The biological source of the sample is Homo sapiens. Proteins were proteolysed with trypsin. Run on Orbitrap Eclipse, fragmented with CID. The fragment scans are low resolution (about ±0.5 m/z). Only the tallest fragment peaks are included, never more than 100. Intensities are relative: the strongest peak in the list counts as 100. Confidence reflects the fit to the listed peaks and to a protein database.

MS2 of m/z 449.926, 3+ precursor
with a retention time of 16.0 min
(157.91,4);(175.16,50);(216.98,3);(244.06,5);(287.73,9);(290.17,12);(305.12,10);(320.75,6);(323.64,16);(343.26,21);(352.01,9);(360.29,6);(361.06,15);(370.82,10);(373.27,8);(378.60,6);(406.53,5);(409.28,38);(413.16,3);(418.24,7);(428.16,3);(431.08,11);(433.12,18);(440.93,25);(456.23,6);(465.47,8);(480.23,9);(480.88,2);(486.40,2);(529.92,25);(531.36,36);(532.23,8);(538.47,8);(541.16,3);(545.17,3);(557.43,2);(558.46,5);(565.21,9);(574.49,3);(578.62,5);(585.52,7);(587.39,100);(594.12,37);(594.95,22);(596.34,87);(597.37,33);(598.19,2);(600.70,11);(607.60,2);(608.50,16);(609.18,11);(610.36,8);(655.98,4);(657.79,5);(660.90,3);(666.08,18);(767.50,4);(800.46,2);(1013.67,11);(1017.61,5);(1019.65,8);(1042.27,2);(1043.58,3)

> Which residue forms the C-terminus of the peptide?
It is arginine (R).

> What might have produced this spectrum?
{"[TMTpro]-LRQDLQDR": "99%"}

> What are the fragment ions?
175.16  y1
287.73  b2^2
290.17  y2
323.64  y5^2
352.01  b3^2
409.28  b4^2
529.92  b6^2
531.36  y4
532.23  y4 iso1
557.43  b2-NH3
574.49  b2
587.39  b7^2
800.46  b4-NH3

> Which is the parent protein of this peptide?
Nucleoprotein TPR (TPR, P12270), residues 1528 to 1535.

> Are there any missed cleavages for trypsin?
1 skipped, after R2.

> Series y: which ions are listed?
y1, y2, y4 and y5.

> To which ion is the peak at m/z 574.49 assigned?
Ion: b2. m/z: 574.49. Corresponds to the first 2 residues (LR), charge 1+.